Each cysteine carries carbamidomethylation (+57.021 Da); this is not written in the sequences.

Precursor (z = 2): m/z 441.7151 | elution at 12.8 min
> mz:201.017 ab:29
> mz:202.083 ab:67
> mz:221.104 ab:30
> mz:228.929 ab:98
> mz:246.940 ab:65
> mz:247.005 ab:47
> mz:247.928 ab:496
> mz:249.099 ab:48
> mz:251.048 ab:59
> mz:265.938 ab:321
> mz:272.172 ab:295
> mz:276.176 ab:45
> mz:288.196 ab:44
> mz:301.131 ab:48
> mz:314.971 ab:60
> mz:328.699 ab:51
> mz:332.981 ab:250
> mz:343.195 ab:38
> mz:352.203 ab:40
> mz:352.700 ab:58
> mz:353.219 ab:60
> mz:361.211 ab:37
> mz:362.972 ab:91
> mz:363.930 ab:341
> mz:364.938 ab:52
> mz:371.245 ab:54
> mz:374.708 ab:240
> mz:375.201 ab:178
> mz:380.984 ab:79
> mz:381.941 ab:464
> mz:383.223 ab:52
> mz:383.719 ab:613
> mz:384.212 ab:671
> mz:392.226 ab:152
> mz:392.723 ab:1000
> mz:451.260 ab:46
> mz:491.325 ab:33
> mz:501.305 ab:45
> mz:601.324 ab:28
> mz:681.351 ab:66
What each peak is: no ion series assigned
Likeliest peptide: no confident match

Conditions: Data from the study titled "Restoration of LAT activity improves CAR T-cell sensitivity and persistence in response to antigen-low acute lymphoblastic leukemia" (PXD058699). Taxon: Homo sapiens. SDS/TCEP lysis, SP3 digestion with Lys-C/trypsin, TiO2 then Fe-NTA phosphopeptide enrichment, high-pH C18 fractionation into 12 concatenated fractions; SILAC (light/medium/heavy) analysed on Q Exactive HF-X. Sample conditions: strain: Jurkat (CD22BBz CAR clone) co-incubated with NALM6; material: cells; time: 15 min co-incubation; extract: phosphopeptides (TiO2 and Fe-NTA enrichment); fraction: high pH fraction 11. Peptides were generated by digestion with trypsin. The fragmentation method was HCD, and the measurements were made on Q Exactive HF-X.